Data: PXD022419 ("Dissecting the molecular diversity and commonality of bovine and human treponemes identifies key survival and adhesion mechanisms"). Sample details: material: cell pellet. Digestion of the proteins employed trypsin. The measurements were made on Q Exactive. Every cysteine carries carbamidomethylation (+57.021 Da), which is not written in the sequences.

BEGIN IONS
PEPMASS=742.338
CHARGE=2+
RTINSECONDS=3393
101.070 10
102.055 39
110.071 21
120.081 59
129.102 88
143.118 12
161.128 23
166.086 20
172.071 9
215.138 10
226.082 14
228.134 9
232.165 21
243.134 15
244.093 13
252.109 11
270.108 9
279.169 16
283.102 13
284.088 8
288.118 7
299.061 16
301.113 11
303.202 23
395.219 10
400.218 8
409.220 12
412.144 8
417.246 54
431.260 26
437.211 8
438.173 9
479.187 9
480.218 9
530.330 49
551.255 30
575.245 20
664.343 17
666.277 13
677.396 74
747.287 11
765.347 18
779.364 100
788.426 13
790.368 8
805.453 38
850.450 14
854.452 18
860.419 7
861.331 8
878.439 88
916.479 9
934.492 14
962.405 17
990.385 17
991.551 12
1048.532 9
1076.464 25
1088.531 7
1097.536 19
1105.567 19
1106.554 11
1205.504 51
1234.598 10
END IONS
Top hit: SKPGSAFDGDNELF (confidence 90%)
Chemical formula: C65H94N16O24
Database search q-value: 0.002
Observed mass: 1482.661 Da
Labelled peaks: 102.055 [imm. E] | 120.081 [imm. F] | 166.086 [y1] | 279.169 [y2] | 790.368 [b8] | 962.405 [b10] | 1076.464 [b11] | 1205.504 [b12]